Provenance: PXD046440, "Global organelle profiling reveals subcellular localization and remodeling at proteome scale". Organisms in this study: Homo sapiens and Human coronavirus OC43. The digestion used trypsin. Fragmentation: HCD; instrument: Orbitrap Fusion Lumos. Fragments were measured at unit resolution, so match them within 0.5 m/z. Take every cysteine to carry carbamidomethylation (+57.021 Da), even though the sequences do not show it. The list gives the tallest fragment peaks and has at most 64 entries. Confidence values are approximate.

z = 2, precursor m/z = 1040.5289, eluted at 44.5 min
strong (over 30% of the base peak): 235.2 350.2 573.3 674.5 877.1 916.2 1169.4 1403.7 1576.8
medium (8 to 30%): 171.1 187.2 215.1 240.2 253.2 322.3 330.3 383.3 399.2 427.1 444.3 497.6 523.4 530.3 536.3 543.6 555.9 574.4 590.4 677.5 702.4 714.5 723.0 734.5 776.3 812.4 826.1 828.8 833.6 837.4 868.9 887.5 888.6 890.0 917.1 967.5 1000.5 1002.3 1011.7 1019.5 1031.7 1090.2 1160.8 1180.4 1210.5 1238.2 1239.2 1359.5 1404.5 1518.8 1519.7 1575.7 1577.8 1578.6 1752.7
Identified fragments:
| m/z | ion |
|---|---|
| 573.3 | y5 |
| 674.5 | y6 +T |
| 1019.5 | y9 +VFV |
| 1403.7 | y13 |
| 702.4 | y13++ |
| 1518.8 | y14 +D |
| 877.1 | y16++ +PH |
| 215.1 | b2 +TL |
| 677.5 | b6 |
| 967.5 | b18++ |
| 187.2 | a2 |
| 1576.8 | a15 |
| 1031.7 | parent-H2O++ |
| 574.4 | y5 M+1 |
| 1404.5 | y13 M+1 |
| 1519.7 | y14 M+1 |
Peptide call: TLLPHDPTADVFVTPAEEK
Probability correct: 99%
PTMs: none
Theoretical neutral mass: 2079.0524 Da
Share of listed intensity explained: 34%
Bonds covered: 8 of 18
Source protein: Ribosome biogenesis protein BRX1 homolog (BRIX1, Q8TDN6)
Location: 296-314
Order taken from the database: T1-L2, P4-H5, P7-D10, V11-V13, P15-E18